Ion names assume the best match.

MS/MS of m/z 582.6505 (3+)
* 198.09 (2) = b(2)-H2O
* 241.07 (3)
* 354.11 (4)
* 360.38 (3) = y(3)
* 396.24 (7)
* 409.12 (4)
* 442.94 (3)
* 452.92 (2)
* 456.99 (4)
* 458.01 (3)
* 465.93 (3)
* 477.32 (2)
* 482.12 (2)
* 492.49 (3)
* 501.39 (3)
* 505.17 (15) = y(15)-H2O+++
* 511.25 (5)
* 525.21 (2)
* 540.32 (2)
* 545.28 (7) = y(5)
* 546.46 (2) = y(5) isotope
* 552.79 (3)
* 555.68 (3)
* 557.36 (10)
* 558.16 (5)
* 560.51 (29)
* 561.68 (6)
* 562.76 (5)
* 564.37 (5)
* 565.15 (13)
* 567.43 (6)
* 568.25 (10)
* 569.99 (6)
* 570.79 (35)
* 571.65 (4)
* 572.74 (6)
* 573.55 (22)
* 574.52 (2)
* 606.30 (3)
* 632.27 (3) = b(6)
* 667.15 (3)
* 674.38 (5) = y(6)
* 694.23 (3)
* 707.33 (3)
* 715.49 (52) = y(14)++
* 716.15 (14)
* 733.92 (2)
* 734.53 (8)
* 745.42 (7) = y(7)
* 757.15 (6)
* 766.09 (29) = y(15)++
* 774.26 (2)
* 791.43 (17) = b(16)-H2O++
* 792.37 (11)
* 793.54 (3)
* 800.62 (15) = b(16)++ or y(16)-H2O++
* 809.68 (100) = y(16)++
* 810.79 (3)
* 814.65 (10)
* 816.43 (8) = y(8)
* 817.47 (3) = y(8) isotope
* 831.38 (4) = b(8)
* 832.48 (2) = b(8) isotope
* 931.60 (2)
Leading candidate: KSTPFAAQVAAENAGRK - 99%
Mods: none
Theoretical neutral mass: 1744.9220 Da
Precursor error: +4.4 ppm
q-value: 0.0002
Species: Acidithiobacillus caldus
Order not fixed by the main ion series: P4-A6, A7-Q8, N13-A14, G15-K17

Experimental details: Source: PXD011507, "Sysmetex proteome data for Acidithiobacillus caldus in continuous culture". Source species: Acidithiobacillus caldus. Digestion enzyme: trypsin. MS/MS on LTQ Orbitrap Elite, fragmentation by CID. Fragments were measured at unit resolution, so match them within 0.5 m/z.